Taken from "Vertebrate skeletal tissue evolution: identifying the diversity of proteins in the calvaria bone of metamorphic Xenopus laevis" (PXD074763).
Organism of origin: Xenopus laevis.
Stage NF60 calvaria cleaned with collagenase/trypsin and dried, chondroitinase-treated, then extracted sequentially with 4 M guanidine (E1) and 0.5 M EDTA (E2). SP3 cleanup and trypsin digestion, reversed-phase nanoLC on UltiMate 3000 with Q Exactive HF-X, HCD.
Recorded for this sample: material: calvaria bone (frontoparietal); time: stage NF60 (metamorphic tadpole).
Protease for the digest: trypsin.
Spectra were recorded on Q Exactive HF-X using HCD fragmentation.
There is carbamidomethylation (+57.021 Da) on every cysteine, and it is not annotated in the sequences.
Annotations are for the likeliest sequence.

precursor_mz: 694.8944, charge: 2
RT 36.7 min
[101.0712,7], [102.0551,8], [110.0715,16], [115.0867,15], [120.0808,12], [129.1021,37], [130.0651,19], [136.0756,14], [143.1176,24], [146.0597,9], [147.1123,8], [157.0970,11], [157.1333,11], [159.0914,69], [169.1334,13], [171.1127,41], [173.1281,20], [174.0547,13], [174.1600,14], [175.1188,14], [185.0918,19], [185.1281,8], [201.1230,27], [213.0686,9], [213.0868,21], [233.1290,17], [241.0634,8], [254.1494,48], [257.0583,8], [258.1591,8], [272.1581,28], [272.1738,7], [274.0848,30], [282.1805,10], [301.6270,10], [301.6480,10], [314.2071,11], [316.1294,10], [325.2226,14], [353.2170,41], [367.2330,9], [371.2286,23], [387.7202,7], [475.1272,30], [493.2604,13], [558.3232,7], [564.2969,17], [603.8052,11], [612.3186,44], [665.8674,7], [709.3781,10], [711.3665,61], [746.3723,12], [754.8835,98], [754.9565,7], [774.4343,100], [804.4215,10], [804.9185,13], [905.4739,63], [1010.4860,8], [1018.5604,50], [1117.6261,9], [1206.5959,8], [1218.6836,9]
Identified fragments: y1+ at 147.1123 | y5+ at 493.2604 | y6+ at 564.2969 | y8+ at 774.4343 | y8++ at 387.7202 | y9+ at 905.4739 | y10+ at 1018.5604 | y11+ at 1117.6261 | y12+ at 1218.6836 | b2+ at 171.1127 | b3+ at 272.1581 | b4+ at 371.2286 | y1-H2O+ at 129.1021 | b3-H2O+ at 254.1494 | b4-H2O+ at 353.2170 | a2+ at 143.1176 | int(PIA) at 282.1805 | int(TVI) at 314.2071
Interpretation: AVTVIMPIASTASK [0.70]; or AVTVIMPLASTASK [0.30]
Mass alone cannot separate the I and L versions.
Measured neutral mass: 1387.774 Da